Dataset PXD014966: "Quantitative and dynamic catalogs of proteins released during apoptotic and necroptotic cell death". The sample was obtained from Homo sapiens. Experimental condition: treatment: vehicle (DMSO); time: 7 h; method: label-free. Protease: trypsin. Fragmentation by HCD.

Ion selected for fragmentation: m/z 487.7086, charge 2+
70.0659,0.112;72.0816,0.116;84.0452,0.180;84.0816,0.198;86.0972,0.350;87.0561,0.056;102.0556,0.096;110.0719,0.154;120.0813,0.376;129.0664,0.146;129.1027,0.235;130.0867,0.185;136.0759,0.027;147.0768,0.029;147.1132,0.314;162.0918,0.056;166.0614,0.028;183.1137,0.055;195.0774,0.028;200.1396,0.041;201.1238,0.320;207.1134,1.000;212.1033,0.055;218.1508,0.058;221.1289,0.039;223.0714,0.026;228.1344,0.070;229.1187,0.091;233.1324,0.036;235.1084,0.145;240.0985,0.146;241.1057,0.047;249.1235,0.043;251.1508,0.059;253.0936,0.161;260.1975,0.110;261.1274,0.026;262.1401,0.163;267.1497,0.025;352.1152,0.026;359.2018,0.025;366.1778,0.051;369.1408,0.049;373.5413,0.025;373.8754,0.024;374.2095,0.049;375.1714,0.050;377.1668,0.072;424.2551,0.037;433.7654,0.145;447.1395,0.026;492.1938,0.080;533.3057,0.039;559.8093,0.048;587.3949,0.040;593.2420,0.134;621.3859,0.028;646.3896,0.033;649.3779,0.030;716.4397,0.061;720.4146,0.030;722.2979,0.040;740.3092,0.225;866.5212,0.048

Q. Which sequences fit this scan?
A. SFFTDDDK
Confidence: 99%
Not ruled out: none found

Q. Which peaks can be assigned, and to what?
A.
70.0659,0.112 unassigned;72.0816,0.116 unassigned;84.0452,0.180 unassigned;84.0816,0.198 immonium K-NH3;86.0972,0.350 unassigned;87.0561,0.056 unassigned;102.0556,0.096 unassigned;110.0719,0.154 unassigned;120.0813,0.376 immonium F;129.0664,0.146 unassigned;129.1027,0.235 y1-H2O;130.0867,0.185 y1-NH3;136.0759,0.027 unassigned;147.0768,0.029 unassigned;147.1132,0.314 y1;162.0918,0.056 unassigned;166.0614,0.028 unassigned;183.1137,0.055 unassigned;195.0774,0.028 unassigned;200.1396,0.041 unassigned;201.1238,0.320 unassigned;207.1134,1.000 a2;212.1033,0.055 unassigned;218.1508,0.058 unassigned;221.1289,0.039 internal-FT-CO;223.0714,0.026 unassigned;228.1344,0.070 unassigned;229.1187,0.091 unassigned;233.1324,0.036 unassigned;235.1084,0.145 b2;240.0985,0.146 unassigned;241.1057,0.047 unassigned;249.1235,0.043 internal-FT;251.1508,0.059 unassigned;253.0936,0.161 unassigned;260.1975,0.110 unassigned;261.1274,0.026 unassigned;262.1401,0.163 y2;267.1497,0.025 unassigned;352.1152,0.026 unassigned;359.2018,0.025 unassigned;366.1778,0.051 unassigned;369.1408,0.049 unassigned;373.5413,0.025 unassigned;373.8754,0.024 unassigned;374.2095,0.049 unassigned;375.1714,0.050 unassigned;377.1668,0.072 y3;424.2551,0.037 unassigned;433.7654,0.145 unassigned;447.1395,0.026 internal-TDDD;492.1938,0.080 y4;533.3057,0.039 unassigned;559.8093,0.048 unassigned;587.3949,0.040 unassigned;593.2420,0.134 y5;621.3859,0.028 unassigned;646.3896,0.033 unassigned;649.3779,0.030 unassigned;716.4397,0.061 unassigned;720.4146,0.030 unassigned;722.2979,0.040 y6-H2O;740.3092,0.225 y6;866.5212,0.048 unassigned

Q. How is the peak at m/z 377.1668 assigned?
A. The identity of the m/z 377.1668 peak is y3: the last 3 residues (DDK), charge 1+.

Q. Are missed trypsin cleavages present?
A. Missed sites: 0.